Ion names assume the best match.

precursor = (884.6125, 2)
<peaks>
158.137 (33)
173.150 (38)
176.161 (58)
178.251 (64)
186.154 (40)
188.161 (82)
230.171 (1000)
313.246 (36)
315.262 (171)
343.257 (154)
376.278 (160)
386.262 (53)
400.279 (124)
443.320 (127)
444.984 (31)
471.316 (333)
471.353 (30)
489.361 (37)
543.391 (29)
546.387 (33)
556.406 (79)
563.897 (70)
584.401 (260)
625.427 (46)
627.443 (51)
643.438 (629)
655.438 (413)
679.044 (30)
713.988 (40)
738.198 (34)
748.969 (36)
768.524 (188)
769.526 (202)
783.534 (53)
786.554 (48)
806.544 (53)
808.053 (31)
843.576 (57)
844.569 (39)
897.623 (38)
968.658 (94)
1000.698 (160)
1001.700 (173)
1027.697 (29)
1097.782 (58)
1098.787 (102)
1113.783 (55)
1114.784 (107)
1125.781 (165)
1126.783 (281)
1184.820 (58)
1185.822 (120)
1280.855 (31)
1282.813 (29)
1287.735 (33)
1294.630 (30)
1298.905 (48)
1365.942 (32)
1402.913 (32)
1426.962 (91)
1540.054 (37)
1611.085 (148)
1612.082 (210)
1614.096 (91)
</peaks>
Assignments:
  230.171 tag ion
  315.262 a1
  343.257 b1
  376.278 y1
  400.279 b2
  443.320 a3
  471.316 b3
  471.353 y2-H2O
  489.361 y2
  546.387 y3
  556.406 a4
  584.401 b4
  625.427 y4-H2O
  627.443 a5
  643.438 y4
  655.438 b5
  768.524 b6
  1000.698 y5
  1001.700 y5 M+1
  1097.782 a7
  1113.783 y6
  1125.781 b7
  1184.820 y7
Leading candidate: [TMT6plex]-LGALAIK[TMT6plex]PGLK[TMT6plex] (99%)
Mods: a TMT 6/10/11-plex tag on the N-terminus, a TMT 6/10/11-plex tag on K7 and a TMT 6/10/11-plex tag on K11
Theoretical neutral mass: 1767.1955 Da
Precursor mass error: +8.5 ppm
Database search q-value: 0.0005
Protein match: Phosphate acyltransferase (plsX, B8FRS7)
Organism: Desulfitobacterium hafniense
Neutral mass: 1767.210 Da
Order not shown by the fragments: none

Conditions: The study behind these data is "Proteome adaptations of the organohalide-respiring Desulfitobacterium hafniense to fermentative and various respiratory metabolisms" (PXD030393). Sample: Desulfitobacterium hafniense DCB-2. Proteolysis was carried out with trypsin. MS2 spectra: HCD, acquired on Orbitrap Fusion Lumos.